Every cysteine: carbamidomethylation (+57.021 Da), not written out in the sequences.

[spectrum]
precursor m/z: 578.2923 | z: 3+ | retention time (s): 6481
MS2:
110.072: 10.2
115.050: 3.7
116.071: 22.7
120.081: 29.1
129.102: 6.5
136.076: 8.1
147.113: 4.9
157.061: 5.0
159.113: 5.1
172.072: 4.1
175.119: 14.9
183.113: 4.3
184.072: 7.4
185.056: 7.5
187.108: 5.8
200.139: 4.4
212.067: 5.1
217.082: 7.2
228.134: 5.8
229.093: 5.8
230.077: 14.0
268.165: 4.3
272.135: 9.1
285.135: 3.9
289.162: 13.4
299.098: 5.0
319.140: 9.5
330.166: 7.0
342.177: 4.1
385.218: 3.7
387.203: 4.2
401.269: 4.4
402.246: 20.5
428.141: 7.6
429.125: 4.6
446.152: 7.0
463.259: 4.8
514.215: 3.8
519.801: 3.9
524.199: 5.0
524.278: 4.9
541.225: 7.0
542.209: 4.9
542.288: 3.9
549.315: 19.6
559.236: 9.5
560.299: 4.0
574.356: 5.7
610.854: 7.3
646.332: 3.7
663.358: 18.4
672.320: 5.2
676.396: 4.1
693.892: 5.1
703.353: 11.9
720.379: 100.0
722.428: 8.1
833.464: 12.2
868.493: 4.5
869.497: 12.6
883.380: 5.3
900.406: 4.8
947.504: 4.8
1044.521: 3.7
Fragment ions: 720.379 is y6, 120.081 is F immonium, 402.246 is y3, 549.315 is y4, 663.358 is y5, 175.119 is y1, 230.077 is b2, 289.162 is y2, 833.464 is y7, 703.353 is y6-NH3, 319.140 is internal-GNF, 559.236 is b5, 272.135 is y2-NH3, 428.141 is b4-H2O, 217.082 is internal-SE, 541.225 is b5-H2O, 330.166 is internal-SEL, 446.152 is b4, 228.134 is internal-LN, 229.093 is internal-NN, 883.380 is b8-NH3, 672.320 is b6, 212.067 is b2-H2O, 299.098 is b3-H2O, 542.209 is b5-NH3, 900.406 is b8, 947.504 is y8, 429.125 is b4-NH3, 200.139 is internal-LN-CO, 172.072 is internal-GN, 342.177 is internal-LNN, 646.332 is y5-NH3, 385.218 is y3-NH3, 1044.521 is y9-NH3
Rank 1: NN(+0.98)SELLNNLGNFINR
Estimated confidence: 75%
Could also be: N(+0.98)NSELLNNLGNFINR, 25%
Precursor neutral mass: 1731.855 Da

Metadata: The material is from Homo sapiens. The study maps site-specific nuclear protein phosphorylation in resting T lymphocytes and in T lymphocytes stimulated with IL-2 for five minutes. SILAC labelling mixes both states in every run, and phosphopeptides were enriched with TiO2. The experiment was done in three biological replicates, each fractionated into several runs. The sample: material: T lymphocyte nuclei; silac mix: resting vs IL-2 stimulated 5 min. The digestion used trypsin. Fragmentation used: HCD.